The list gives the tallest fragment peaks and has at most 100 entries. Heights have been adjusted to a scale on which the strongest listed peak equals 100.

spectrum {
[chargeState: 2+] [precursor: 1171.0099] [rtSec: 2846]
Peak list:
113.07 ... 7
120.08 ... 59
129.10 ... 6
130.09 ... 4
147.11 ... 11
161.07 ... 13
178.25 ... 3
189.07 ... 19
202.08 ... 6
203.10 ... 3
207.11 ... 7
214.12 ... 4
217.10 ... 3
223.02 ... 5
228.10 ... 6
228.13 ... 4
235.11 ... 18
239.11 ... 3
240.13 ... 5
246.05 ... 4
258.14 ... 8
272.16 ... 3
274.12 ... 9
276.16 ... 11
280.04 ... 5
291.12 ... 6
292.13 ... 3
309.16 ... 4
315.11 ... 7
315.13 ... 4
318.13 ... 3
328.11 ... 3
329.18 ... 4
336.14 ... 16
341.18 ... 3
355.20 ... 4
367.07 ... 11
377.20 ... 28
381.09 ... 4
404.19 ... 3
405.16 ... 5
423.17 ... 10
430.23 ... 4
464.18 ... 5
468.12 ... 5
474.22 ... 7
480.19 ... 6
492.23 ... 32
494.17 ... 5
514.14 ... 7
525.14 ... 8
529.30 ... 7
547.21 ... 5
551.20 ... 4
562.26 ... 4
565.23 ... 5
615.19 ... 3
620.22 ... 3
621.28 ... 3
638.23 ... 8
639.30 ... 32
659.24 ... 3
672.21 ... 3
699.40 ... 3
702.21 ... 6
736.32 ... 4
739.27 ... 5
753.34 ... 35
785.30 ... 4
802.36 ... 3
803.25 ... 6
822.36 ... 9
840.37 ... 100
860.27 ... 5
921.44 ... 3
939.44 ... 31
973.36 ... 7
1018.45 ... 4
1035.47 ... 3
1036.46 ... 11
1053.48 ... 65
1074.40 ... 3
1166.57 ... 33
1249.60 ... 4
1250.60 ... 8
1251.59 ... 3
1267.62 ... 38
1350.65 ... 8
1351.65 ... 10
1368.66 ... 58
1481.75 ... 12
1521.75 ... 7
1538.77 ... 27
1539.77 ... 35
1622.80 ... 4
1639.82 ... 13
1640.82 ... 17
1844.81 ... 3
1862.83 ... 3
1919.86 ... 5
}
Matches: {"GMFSGC[+119.0041]TGLTTLNVSNFDTEK": "very likely, 90%"}
Modified residues: cysteinylation on C6; Formula: C97H153N25O36S3; Matched intensity: 85%
Marked peaks:
ion	m/z
y1	147.11
y2	276.16
y3	377.20
y4	492.23
y5	639.30
y6	753.34
y7	840.37
y8	939.44
y9	1053.48
y10	1166.57
y11	1267.62
y12	1368.66
y13	1481.75
y14	1538.77
y15	1639.82
b2	189.07
b3	336.14
b4	423.17
b5	480.19
b6	702.21
b7	803.25
b8	860.27
b9	973.36
b10	1074.40
y1-H2O	129.10
y1-NH3	130.09
y2-H2O	258.14
y4-H2O	474.22
y5-H2O	621.28
y6-NH3	736.32
y7-H2O	822.36
y8-H2O	921.44
y9-H2O	1035.47
y9-NH3	1036.46
y11-H2O	1249.60
y12-H2O	1350.65
y12-NH3	1351.65
y14-NH3	1521.75
y15-NH3	1622.80
y16-NH3	1844.81
b3-H2O	318.13
b4-H2O	405.16
a2	161.07
internal-SN	202.08
internal-TT	203.10
internal-FS-CO	207.11
internal-NV	214.12
internal-FS-H2O	217.10
internal-LN	228.13
internal-FS	235.11
internal-TGL	272.16
internal-FSG-H2O	274.12
internal-GC[+119.0041]	280.04
internal-FSG	292.13
internal-TLN	329.18
internal-SGC[+119.0041]	367.07
internal-GC[+119.0041]T	381.09
internal-TTLN	430.23
internal-SNFD	464.18
internal-SGC[+119.0041]T	468.12
internal-C[+119.0041]TGL	494.17
internal-FSGC[+119.0041]	514.14
immonium F	120.08
y14 13C	1539.77
y15 13C	1640.82

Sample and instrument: The sample under study is from Prevotella intermedia ATCC 25611 = DSM 20706. Conditions of this sample: strain: ATCC 25611. Protein cleavage by trypsin. The instrument in this experiment was Orbitrap Fusion Lumos.